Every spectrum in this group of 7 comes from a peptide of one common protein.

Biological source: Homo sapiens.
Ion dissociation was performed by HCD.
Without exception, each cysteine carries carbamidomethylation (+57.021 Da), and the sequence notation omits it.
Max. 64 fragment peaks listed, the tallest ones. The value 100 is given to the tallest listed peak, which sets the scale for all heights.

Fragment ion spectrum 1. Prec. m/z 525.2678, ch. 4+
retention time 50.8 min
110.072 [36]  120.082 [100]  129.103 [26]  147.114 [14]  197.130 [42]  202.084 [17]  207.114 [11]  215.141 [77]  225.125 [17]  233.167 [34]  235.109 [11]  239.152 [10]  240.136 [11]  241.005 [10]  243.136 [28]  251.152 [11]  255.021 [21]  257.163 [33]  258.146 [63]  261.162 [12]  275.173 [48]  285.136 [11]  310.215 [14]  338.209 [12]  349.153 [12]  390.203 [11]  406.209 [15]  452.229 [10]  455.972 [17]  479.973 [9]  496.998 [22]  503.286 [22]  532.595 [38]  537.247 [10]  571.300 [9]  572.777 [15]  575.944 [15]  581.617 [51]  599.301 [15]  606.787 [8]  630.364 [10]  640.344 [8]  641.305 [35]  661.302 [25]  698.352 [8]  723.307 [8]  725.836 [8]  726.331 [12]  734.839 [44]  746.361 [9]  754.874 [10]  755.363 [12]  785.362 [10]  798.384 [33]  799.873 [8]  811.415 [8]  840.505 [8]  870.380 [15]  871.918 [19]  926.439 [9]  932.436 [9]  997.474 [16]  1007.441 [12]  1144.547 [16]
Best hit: ELIFSNLHFADNGHLDQK - almost certain, 99%
Interpreted peaks: 120.082 [imm(F)] | 215.141 [a2] | 258.146 [y2-NH3] | 581.617 [y15^3] | 275.173 [y2] | 532.595 [b14^3] | 110.072 [imm(H)] | 641.305 [y11^2] | 233.167 [int IF-CO] | 257.163 [y2-H2O] | 798.384 [b14^2] | 243.136 [b2] | 129.103 [y1-H2O] | 503.286 [b4] | 871.918 [y15^2] | 202.084 [int SN] | 225.125 [b2-H2O] | 997.474 [y9] | 1144.547 [y10] | 572.777 [y10^2] | 406.209 [y7^2] | 147.114 [y1] | 338.209 [b3-H2O] | 349.153 [int FSN] | 261.162 [int IF] | 251.152 [int LH] | 207.114 [int FS-CO] | 235.109 [int FS] | 285.136 [int HF] | 390.203 [y3] | 754.874 [y13^2] | 452.229 [int SNLH] | 926.439 [y8] | 746.361 [y13-NH3^2] | 640.344 [y5] | 811.415 [y7]

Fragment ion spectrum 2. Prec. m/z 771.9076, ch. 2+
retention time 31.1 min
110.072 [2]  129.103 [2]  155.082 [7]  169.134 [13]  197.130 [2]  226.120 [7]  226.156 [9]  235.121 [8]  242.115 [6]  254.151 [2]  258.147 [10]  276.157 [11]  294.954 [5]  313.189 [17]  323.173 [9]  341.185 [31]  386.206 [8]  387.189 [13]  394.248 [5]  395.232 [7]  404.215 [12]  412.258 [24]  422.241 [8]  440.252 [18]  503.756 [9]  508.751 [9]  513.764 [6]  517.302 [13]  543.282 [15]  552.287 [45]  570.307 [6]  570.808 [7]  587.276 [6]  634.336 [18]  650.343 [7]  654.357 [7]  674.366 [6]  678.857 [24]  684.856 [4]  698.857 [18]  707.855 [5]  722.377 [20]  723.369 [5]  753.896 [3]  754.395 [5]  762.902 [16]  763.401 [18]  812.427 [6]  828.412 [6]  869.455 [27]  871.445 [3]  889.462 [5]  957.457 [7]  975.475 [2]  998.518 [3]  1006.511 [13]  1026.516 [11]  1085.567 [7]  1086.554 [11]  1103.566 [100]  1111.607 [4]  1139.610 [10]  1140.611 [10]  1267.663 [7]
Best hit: VSGPVPHGSAHLQEK - almost certain, 99%
Interpreted peaks: 1103.566 [y10] | 552.287 [y10^2] | 341.185 [b4] | 869.455 [y8] | 678.857 [y13^2] | 412.258 [a5] | 722.377 [y14^2] | 634.336 [b13^2] | 698.857 [b14^2] | 763.401 [prec-NH3^2] | 440.252 [b5] | 313.189 [a4] | 762.902 [prec-H2O^2] | 543.282 [y10-H2O^2] | 1006.511 [y9] | 169.134 [int PV-CO] | 517.302 [y4] | 387.189 [y3-NH3] | 404.215 [y3] | 276.157 [y2] | 1026.516 [b11] | 1086.554 [y10-NH3] | 1140.611 [b12+i] | 258.147 [y2-H2O] | 1139.610 [b12] | 503.756 [y9^2] | 323.173 [b4-H2O] | 235.121 [int PH] | 386.206 [y3-H2O] | 422.241 [b5-H2O] | 226.120 [b3-H2O] | 654.357 [y5] | 1267.663 [b13] | 570.808 [b12^2+i] | 155.082 [int GP] | 650.343 [y12^2] | 1085.567 [y10-H2O] | 674.366 [b7] | 242.115 [int SGP] | 587.276 [int PHGSAH] | 570.307 [b12^2] | 513.764 [b11^2] | 812.427 [y7] | 889.462 [b10] | 1111.607 [a12] | 871.445 [b10-H2O] | 998.518 [a11] | 254.151 [int GPV] | 110.072 [imm(H)] | 129.103 [y1-H2O] | 197.130 [int PV]

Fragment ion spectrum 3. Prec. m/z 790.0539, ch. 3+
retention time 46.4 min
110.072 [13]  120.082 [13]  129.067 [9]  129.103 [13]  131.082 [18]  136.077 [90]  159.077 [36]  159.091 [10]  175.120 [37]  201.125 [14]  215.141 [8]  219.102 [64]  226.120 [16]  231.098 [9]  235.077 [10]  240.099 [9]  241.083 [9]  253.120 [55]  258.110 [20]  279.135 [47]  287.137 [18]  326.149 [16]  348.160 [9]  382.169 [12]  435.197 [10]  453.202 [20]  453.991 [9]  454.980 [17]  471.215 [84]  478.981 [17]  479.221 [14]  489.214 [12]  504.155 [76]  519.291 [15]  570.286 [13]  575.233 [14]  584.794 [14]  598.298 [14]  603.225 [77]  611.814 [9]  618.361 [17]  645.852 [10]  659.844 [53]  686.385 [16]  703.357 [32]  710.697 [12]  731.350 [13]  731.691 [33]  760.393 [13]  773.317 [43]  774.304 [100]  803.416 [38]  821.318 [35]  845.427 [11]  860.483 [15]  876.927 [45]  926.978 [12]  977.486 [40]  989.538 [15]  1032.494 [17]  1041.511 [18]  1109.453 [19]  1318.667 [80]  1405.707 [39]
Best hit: SAQETVM[Oxidation]SLSPMTEEIVTKDR - almost certain, 99%
Interpreted peaks: 1318.667 [y11] | 659.844 [y11^2] | 876.927 [y15^2] | 1405.707 [y12] | 803.416 [y14^2] | 175.120 [y1] | 159.077 [b2] | 703.357 [y12^2] | 131.082 [a2] | 1041.511 [y18^2] | 287.137 [b3] | 618.361 [y5] | 860.483 [y7] | 519.291 [y4] | 989.538 [y8] | 435.197 [int TVM[Oxidation]S] | 348.160 [int TVM[Oxidation]]

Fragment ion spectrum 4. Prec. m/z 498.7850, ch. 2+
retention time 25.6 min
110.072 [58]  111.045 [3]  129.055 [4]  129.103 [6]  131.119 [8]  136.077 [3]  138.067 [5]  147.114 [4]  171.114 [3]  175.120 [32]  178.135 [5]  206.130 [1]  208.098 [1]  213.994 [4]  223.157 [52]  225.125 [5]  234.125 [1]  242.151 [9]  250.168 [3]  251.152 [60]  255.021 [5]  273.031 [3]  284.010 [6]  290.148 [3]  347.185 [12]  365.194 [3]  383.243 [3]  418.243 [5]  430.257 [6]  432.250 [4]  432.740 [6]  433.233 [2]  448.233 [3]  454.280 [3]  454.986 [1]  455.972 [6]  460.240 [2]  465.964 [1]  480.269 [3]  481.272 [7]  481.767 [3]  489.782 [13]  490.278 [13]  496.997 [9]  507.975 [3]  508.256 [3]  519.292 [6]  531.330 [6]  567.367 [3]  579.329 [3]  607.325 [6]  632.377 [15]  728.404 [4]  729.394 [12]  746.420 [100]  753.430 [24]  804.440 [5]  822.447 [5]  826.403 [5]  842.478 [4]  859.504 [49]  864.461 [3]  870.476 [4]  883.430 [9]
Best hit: HLNTLKDR - almost certain, 99%
Interpreted peaks: 746.420 [y6] | 251.152 [b2] | 110.072 [imm(H)] | 223.157 [a2] | 859.504 [y7] | 175.120 [y1] | 632.377 [y5] | 490.278 [prec-NH3^2] | 489.782 [prec-H2O^2] | 729.394 [y6-NH3] | 347.185 [b3-H2O] | 531.330 [y4] | 430.257 [y7^2] | 822.447 [b7] | 418.243 [y3] | 804.440 [b7-H2O] | 728.404 [y6-H2O] | 842.478 [y7-NH3] | 579.329 [b5] | 290.148 [y2] | 365.194 [b3] | 448.233 [b4-H2O]

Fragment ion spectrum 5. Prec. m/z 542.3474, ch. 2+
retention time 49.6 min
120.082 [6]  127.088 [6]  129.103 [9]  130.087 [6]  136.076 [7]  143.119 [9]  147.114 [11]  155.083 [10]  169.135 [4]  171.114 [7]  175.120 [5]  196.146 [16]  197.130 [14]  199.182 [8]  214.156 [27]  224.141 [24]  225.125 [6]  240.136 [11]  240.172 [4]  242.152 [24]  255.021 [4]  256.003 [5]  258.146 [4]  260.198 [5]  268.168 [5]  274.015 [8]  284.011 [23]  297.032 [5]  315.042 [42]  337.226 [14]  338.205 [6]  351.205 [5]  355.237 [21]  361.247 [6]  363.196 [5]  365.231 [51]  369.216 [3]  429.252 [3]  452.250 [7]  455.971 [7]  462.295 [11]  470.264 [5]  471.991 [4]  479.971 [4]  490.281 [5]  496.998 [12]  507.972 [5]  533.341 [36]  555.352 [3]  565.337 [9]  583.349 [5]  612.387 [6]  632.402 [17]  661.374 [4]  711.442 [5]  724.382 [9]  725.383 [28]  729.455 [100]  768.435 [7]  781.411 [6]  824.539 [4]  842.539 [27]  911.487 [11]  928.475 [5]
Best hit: QLLPGITTLK - almost certain, 99%
Interpreted peaks: 729.455 [y7] | 365.231 [y7^2] | 533.341 [prec-H2O^2] | 842.539 [y8] | 214.156 [a2] | 242.152 [b2] | 224.141 [b2-H2O] | 355.237 [b3] | 632.402 [y6] | 337.226 [b3-H2O] | 462.295 [y4] | 147.114 [y1] | 155.083 [int PG] | 143.119 [int GI-CO] | 129.103 [y1-H2O] | 171.114 [int GI] | 127.088 [int PG-CO] | 361.247 [y3] | 225.125 [b2-NH3] | 130.087 [y1-NH3] | 268.168 [int LPG] | 711.442 [y7-H2O] | 583.349 [int PGITTL] | 260.198 [y2] | 470.264 [int PGITT] | 369.216 [int PGIT]

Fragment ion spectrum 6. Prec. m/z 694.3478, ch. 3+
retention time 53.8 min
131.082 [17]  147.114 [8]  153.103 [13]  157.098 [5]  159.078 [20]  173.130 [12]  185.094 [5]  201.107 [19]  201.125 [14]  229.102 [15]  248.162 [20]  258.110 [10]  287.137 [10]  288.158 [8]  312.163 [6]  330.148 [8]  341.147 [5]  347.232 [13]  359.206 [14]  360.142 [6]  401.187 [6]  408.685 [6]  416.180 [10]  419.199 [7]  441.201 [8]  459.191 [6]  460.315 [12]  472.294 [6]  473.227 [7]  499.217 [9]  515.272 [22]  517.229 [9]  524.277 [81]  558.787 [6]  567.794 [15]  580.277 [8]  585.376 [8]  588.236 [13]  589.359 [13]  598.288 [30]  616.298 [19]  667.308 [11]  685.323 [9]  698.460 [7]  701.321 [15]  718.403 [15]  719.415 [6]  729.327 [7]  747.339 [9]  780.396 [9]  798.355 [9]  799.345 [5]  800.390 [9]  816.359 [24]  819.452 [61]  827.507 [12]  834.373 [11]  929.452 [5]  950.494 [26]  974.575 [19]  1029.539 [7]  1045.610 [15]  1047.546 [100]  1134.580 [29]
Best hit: SAQETVMSLSPMTEEIVTK - almost certain, 99%
Interpreted peaks: 1047.546 [y9] | 524.277 [y9^2] | 819.452 [y7] | 598.288 [b6-H2O] | 1134.580 [y10] | 950.494 [y8] | 816.359 [b8-H2O] | 515.272 [y9-H2O^2] | 248.162 [y2] | 159.078 [b2] | 201.107 [int PM-CO] | 616.298 [b6] | 131.082 [a2] | 567.794 [y10^2] | 701.321 [int PMTEEI] | 229.102 [int PM] | 718.403 [y6] | 201.125 [int TV] | 588.236 [int PMTEE] | 589.359 [y5] | 347.232 [y3] | 460.315 [y4] | 173.130 [int TV-CO] | 834.373 [b8] | 258.110 [int QE] | 416.180 [b4] | 287.137 [b3] | 499.217 [b5-H2O] | 517.229 [b5] | 747.339 [b7] | 147.114 [y1] | 288.158 [int SLS] | 330.148 [int PMT] | 1029.539 [y9-H2O] | 419.199 [int TVMS] | 729.327 [b7-H2O] | 473.227 [int TEEI] | 558.787 [y10-H2O^2] | 360.142 [int TEE] | 459.191 [int PMTE] | 185.094 [int SP] | 929.452 [b9-H2O] | 157.098 [int SP-CO]

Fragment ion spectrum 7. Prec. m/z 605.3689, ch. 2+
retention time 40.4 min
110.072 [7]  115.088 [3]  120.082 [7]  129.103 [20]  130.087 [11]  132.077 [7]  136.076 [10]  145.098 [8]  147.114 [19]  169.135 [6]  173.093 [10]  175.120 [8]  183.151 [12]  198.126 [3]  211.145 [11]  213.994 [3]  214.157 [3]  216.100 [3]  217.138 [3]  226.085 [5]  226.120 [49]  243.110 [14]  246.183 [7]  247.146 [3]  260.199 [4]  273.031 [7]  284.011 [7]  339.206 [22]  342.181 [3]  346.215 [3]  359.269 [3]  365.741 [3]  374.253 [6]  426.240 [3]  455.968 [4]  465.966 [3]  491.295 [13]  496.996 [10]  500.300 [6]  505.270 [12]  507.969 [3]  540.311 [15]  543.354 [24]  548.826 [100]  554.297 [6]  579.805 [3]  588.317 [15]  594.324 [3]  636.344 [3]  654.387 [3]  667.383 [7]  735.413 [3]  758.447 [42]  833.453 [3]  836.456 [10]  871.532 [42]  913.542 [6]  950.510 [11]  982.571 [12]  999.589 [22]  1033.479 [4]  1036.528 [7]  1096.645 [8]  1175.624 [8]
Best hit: IPQISQPSIVK - almost certain, 99%
Interpreted peaks: 548.826 [y10^2] | 226.120 [int PQ] | 758.447 [y7] | 871.532 [y8] | 543.354 [y5] | 339.206 [b3] | 999.589 [y9] | 129.103 [y1-H2O] | 147.114 [y1] | 540.311 [y10-NH3^2] | 491.295 [y9-H2O^2] | 183.151 [a2] | 982.571 [y9-NH3] | 211.145 [b2] | 130.087 [y1-NH3] | 1096.645 [y10] | 246.183 [y2] | 667.383 [b6] | 500.300 [y9^2] | 554.297 [int PQISQ] | 198.126 [int PQ-CO] | 833.453 [b8-H2O] | 216.100 [int SQ] | 359.269 [y3] | 654.387 [y6-NH3] | 426.240 [int PQIS]

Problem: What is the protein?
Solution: PiggyBac transposable element-derived protein 1 (PGBD1, Q96JS3).

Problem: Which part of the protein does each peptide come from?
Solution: QLLPGITTLK (160-169), VSGPVPHGSAHLQEK (183-197), SAQETVMSLSPMTEEIVTK (246-264), SAQETVMSLSPMTEEIVTKDR (246-266), HLNTLKDR (310-317), ELIFSNLHFADNGHLDQK (499-516), IPQISQPSIVK (720-730).

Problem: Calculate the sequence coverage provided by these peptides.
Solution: 10% coverage, from 83 of 809 residues.